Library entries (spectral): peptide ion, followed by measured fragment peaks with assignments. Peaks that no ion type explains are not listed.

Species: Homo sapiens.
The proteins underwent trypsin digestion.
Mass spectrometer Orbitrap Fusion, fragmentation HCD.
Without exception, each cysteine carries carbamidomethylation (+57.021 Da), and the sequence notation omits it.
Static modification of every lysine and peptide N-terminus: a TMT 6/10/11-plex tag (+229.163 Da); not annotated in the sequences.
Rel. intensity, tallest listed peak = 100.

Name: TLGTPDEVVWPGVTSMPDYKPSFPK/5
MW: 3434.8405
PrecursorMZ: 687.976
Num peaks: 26
120.080 83 imm. F
136.075 38 imm. Y
155.081 37 PG internal
159.091 69 imm. W
185.092 11 PS internal
213.087 32 PD internal
229.119 11 EV internal
230.170 80 intact tag
254.151 18 PGV internal
342.127 20 PDE internal
355.198 11 PGVT internal
376.275 77 y1
473.328 68 y2
501.328 17 b3
581.370 13 y6(2+)
602.370 62 b4
662.903 39 y7(2+)
733.407 59 PDYK internal
768.944 100 y9(2+)
804.479 54 y5
814.453 28 b6
928.508 15 y12(2+)
943.492 57 b7
1042.559 30 b8
1141.624 35 b9
1327.699 12 b10
Confidence: 99%

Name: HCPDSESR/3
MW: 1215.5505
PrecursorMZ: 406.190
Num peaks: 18
133.043 37 imm. C(cam)
157.108 4 y1-18
158.092 26 y1-17
175.119 100 y1
184.118 10 b1(2+)
230.170 78 intact tag
245.123 8 y2-17
262.151 22 y2
264.132 20 b2(2+)
339.234 16 a1
367.229 47 b1
391.191 4 y3
478.224 24 y4
499.264 8 a2
527.258 13 b2
575.237 4 y5-18
593.252 20 y5
690.310 15 y6
Confidence: 99%